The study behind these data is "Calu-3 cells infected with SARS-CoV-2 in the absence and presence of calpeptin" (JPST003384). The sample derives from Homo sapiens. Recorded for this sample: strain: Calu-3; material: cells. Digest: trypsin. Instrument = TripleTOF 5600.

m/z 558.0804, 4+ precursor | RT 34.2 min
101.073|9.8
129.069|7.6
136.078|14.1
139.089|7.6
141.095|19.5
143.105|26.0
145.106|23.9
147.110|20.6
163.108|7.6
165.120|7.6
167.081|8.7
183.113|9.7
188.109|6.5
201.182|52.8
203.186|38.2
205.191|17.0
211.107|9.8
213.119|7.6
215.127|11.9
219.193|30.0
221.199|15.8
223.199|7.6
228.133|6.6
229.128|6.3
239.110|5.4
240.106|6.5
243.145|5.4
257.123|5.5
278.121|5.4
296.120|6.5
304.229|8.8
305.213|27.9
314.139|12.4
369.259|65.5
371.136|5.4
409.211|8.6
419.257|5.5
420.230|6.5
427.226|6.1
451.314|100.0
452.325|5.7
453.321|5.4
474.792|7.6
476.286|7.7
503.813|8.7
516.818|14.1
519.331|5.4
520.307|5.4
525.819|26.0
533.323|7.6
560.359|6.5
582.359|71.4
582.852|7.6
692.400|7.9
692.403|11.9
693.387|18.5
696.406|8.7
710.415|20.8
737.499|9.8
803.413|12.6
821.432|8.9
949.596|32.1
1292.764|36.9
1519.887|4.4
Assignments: 451.314 y1 +K(+304.21), 582.359 y2 +M, 710.415 y3 +Q, 737.499 b1 +(+304.21)-K(+304.21), 369.259 b1 2+, 949.596 b3 +PD, 525.819 b4 2+ +T, 1292.764 b6 +IE, 1519.887 b8 +VQ, 692.403 y3-H2O, 693.387 y3-NH3, 516.818 b4-H2O 2+, 305.213 intact tag
Sequence: (+304.21)-K(+304.21)PDTIEVQQMK(+304.21)
Posterior probability: 99%
Modifications: an iTRAQ 8-plex tag on the N-terminus, an iTRAQ 8-plex tag on K1 and an iTRAQ 8-plex tag on K11; Chemical formula: C77[13C]21H169N24[15N]3O28S; Theoretical neutral mass: 2228.2967 Da; Explained intensity: 44%; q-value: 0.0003; Neutral mass: 2228.292 Da